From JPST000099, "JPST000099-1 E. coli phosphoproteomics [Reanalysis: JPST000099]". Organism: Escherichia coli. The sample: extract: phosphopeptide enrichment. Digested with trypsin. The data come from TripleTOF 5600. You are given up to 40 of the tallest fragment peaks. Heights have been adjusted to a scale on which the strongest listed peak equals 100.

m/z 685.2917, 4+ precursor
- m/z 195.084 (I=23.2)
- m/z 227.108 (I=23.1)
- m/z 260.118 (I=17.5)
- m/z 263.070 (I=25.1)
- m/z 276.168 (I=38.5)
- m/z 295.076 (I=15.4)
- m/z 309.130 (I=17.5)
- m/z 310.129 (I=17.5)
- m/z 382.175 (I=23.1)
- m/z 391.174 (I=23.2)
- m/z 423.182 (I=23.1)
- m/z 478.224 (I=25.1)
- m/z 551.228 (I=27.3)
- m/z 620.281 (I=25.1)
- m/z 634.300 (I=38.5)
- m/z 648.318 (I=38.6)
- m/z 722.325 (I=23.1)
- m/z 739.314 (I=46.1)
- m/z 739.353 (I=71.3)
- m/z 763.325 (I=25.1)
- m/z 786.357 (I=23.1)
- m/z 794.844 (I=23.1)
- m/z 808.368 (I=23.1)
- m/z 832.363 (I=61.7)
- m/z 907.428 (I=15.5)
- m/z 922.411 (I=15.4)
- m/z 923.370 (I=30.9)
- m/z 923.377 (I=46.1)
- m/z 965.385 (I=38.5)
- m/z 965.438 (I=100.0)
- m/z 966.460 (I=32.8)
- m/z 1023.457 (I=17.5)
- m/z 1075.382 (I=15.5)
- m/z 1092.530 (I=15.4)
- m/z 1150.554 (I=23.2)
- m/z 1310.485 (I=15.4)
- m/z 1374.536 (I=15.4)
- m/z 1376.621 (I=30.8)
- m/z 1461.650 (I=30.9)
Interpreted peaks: 276.168 = y2 +TR, 478.224 = y4 +SD, 965.438 = y8, 1374.536 = y11 +DM[Oxidation]M[Oxidation], 794.844 = y13++ +TL, 634.300 = b6, 382.175 = b7++ +E, 923.370 = b8 +C[Carbamidomethyl], 195.084 = b4-H2O++, 1461.650 = b13-H2O, 309.130 = int. HGN
Possible peptides:
1) DPHGNIEC[Carbamidomethyl]VQTLDM[Oxidation]M[Oxidation]PENFSDTR - 90%
PTMs: carbamidomethylation on C8, oxidation on M14 and oxidation on M15
Error: -1.5 ppm
Matched intensity: 32%
Bonds covered: 8 of 22
From protein: 6-phosphogluconolactonase (pgl, Q8X926)
Residues the ladder does not order: D1-I6, V9-Q10, T11-L12, D13-M15, P16-F19, S20-D21, T22-R23